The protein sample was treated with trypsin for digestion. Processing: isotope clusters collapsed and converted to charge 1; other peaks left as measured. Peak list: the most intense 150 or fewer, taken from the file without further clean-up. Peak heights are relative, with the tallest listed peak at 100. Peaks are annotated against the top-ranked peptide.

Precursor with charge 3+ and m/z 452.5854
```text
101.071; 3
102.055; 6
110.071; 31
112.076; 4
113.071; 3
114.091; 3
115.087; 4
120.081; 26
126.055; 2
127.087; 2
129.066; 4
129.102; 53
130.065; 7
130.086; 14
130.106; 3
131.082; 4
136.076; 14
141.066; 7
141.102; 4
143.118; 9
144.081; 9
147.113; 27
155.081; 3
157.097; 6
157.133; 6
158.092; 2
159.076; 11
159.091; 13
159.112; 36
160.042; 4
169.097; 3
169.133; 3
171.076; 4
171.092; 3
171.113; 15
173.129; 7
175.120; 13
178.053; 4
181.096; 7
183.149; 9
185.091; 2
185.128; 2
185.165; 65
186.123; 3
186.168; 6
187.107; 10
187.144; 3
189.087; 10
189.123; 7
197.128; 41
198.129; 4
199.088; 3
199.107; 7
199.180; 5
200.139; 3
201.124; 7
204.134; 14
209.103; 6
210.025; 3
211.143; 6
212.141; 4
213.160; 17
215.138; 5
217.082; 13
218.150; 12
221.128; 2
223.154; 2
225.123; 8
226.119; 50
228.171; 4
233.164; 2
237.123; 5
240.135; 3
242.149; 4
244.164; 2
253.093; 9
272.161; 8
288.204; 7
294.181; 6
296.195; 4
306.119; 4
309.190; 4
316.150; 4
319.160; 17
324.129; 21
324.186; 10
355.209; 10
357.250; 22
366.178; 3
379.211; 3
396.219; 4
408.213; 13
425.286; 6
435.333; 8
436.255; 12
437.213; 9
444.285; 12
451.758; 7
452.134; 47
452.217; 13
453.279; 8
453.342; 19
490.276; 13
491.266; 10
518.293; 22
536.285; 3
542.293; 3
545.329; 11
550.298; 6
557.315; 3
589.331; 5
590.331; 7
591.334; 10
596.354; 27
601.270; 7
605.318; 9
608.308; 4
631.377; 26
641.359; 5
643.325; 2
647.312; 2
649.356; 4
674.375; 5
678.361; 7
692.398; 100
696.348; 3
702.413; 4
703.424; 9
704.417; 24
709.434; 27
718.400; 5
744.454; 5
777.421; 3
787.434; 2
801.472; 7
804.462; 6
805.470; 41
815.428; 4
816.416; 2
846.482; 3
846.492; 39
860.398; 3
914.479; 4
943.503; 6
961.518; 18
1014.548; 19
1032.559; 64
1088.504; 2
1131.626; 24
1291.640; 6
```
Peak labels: 101.071 = immonium Q, 110.071 = immonium H, 129.102 = y1-H2O, 130.086 = y1-NH3, 130.106 = y1-H2O iso1, 147.113 = y1, 197.128 = a2, 200.139 = y2-H2O, 201.124 = y2-NH3, 218.150 = y2, 225.123 = b2, 296.195 = a3, 324.129 = int(ADH), 355.209 = y3, 366.178 = int(DHL), 379.211 = int(LQH), 437.213 = int(ADHL), 557.315 = y10-H2O²⁺, 596.354 = y5, 605.318 = b11²⁺, 647.312 = b6, 709.434 = y6, 846.492 = y7, 943.503 = y8-H2O, 961.518 = y8, 1014.548 = y9-H2O, 1032.559 = y9, 1131.626 = y10
Rank 1: (pyro)-QLVADHLLQHAK [high]
Theoretical neutral mass: 1354.7357 Da
Error: -1.0 ppm
Bond coverage: 9 of 11
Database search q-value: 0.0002